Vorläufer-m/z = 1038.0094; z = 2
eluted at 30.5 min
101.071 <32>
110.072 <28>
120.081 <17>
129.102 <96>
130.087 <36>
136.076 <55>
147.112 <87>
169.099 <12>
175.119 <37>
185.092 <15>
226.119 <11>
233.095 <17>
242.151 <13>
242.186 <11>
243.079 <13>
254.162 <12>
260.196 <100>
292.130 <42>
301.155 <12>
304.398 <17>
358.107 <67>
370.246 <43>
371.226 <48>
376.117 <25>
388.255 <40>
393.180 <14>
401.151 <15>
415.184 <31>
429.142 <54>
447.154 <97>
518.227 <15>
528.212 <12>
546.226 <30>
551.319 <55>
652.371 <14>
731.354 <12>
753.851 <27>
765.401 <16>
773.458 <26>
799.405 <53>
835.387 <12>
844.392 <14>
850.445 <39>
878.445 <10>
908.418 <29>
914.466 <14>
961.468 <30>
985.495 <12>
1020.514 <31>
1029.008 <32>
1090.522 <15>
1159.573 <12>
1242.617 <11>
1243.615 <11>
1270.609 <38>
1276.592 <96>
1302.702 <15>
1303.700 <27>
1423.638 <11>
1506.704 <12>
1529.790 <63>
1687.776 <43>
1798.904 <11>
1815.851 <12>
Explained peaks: y1 147.112; y2 260.196; y3 388.255; y4 551.319; y5 652.371; y7 914.466; y8 985.495; y13 1529.790; y13++ 765.401; y15++ 850.445; b3 376.117; b4 447.154; b5 546.226; b10 1090.522; b12 1276.592; b13 1423.638; b15 1687.776; b15++ 844.392; b16++ 908.418; y1-H2O 129.102; y1-NH3 130.087; y2-H2O 242.186; y3-H2O 370.246; y3-NH3 371.226; b2-H2O 243.079; b3-H2O 358.107; b4-H2O 429.142; b5-H2O 528.212; b14-H2O 1506.704; b14-H2O++ 753.851; b15-H2O++ 835.387; a2 233.095; a5 518.227; parent-H2O++ 1029.008; internal-QI 242.151; internal-PR 254.162; internal-YQ 292.130; internal-TYQ 393.180; imm(Q) 101.071; imm(H) 110.072; imm(F) 120.081; imm(Y) 136.076
Top hit: EMDAVPRPGHADFTYQIK
Conf.: high
PTMs: none; Chemical formula: C92H139N25O28S; Calculated mass: 2073.9942 Da; Backbone bonds with an ion: 11 of 17; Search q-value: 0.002; Order not shown by the fragments: E1-D3, P6-H10

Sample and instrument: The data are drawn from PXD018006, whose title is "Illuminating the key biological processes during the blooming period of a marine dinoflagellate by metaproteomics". Source species: Prorocentrum donghaiense. Proteins were subjected to digestion with trypsin. MS2 spectra: HCD, acquired on Q Exactive HF.